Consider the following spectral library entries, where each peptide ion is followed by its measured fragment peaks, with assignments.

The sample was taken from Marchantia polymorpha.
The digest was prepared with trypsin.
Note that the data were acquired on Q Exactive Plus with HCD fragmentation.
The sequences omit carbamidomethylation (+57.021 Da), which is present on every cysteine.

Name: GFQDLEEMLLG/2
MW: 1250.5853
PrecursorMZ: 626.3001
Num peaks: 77
101.071 25 imm. Q
102.055 8 imm. E
104.053 38 imm. M
105.653 4
112.375 4
120.080 38 imm. F
121.413 4
123.077 4
136.075 6
141.065 6
171.111 6 y2-H2O
177.101 43 a2
189.122 100 y2
192.088 4
199.179 16 internal LL-CO
201.123 5 internal DL-CO
205.096 22 b2
217.135 8 internal ML-CO
227.174 16 internal LL
229.118 9 internal DL
233.092 5 internal EM-CO
241.083 5 internal EE-H2O
243.131 9 internal LE
244.091 18 internal QD
245.129 8 internal ML
245.177 4
259.091 15 internal EE
261.088 18 internal EM
266.631 5
276.131 5 internal FQ
302.207 7 y3
333.155 20 b3
339.162 5
340.148 8
349.133 4
356.162 6 internal EML-H2O
357.173 13 internal QDL
358.211 4 internal MLL
372.173 9 internal LEE
374.172 12 internal EML
390.130 10 internal EEM
391.159 7 internal FQD
419.181 5
448.179 22 b4
469.191 6
475.222 5
486.212 8
487.203 13 internal DLEE
503.214 9 internal LEEM
515.254 5
516.241 11
533.270 6 a5
542.234 5
543.248 9 b5-H2O
561.264 16 b5
571.283 5
598.232 7
615.261 10
618.238 11
675.269 6
684.290 6
684.694 5
690.311 8 b6
703.324 7
728.319 5
731.321 7
746.294 9
786.286 6
791.341 5
801.330 9 b7-H2O
803.321 6
819.343 40 b7
822.334 7
857.343 8
932.372 15 b8-H2O
950.383 37 b8
1063.471 6 b9
Estimated confidence: firm